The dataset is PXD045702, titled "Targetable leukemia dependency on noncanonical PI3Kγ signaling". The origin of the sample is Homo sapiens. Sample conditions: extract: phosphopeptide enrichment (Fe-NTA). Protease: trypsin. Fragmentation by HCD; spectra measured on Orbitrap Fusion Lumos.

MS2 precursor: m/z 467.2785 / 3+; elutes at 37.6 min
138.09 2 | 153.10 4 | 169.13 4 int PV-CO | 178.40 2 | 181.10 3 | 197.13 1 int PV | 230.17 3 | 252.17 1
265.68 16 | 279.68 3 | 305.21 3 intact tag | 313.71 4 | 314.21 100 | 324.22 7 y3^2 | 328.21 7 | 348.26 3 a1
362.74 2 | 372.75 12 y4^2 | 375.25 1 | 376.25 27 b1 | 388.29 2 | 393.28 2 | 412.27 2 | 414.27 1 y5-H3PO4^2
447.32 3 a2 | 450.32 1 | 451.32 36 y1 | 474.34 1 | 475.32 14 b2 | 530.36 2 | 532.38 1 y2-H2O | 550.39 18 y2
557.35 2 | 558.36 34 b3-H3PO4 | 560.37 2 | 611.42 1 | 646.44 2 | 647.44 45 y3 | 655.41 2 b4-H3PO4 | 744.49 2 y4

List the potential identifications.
{"(+304.21)-AVT(+79.97)PPVK(+304.21)": "confident"}

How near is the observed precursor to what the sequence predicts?
Referenced to the computed m/z of 467.2784, the error is +0.3 ppm.

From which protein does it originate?
Centrosome-associated protein 350 (CEP350, Q5VT06), residues 876 to 882.